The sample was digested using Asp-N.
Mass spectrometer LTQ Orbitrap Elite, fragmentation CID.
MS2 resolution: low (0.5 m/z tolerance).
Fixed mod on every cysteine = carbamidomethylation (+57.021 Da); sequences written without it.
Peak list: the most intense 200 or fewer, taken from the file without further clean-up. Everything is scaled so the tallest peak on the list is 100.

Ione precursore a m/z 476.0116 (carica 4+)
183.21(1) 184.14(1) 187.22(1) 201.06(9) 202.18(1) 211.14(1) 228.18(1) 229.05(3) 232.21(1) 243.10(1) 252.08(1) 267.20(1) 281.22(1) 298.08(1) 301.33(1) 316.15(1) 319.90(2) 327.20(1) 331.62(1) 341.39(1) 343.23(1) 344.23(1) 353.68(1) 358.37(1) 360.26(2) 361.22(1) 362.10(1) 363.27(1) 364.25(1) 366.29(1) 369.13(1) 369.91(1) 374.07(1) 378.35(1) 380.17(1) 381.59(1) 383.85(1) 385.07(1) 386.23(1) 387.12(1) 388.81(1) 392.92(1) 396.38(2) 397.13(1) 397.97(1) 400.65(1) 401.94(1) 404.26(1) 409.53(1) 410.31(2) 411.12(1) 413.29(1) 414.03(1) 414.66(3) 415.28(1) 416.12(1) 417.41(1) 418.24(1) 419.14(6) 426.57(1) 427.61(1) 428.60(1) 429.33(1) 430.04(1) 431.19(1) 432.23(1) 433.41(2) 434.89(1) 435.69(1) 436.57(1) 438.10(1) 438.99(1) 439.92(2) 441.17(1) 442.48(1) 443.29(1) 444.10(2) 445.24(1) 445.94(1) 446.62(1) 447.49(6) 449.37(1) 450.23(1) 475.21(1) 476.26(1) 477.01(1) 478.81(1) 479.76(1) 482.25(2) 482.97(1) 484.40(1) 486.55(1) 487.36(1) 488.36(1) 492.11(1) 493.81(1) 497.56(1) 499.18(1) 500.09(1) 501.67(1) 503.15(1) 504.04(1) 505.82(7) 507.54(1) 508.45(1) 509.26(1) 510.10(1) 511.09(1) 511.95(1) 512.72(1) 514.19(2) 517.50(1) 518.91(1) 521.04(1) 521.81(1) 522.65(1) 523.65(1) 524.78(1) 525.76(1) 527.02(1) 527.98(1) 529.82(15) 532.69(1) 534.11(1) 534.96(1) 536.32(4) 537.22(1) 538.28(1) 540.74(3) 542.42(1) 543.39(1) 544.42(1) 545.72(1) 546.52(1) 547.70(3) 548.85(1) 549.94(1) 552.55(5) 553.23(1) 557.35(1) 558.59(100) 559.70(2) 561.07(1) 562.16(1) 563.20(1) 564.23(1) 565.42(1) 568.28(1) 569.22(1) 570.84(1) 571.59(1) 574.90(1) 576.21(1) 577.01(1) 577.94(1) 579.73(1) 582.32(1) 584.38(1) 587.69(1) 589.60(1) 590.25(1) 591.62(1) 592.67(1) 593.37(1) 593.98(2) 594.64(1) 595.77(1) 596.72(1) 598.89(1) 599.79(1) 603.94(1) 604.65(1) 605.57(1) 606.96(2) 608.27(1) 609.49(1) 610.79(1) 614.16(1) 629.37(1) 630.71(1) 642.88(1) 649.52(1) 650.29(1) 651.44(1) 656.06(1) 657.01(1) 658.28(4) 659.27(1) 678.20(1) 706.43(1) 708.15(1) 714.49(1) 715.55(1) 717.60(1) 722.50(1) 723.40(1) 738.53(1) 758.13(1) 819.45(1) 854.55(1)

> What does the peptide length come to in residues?
The peptide is 17 residues long.

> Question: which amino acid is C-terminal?
Arginine (R).

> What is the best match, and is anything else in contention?
DLSAAKETEHLFAKKGR
Reliability: 99%

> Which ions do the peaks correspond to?
y7^2 = 410.31 | y10^3 = 396.38 | y11^2 = 658.28 | y12^3 = 482.25 | y13^3 = 505.82 | y15^3 = 558.59 | b2 = 229.05 | a2 = 201.06

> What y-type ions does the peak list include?
y7, y10, y11, y12, y13 and y15.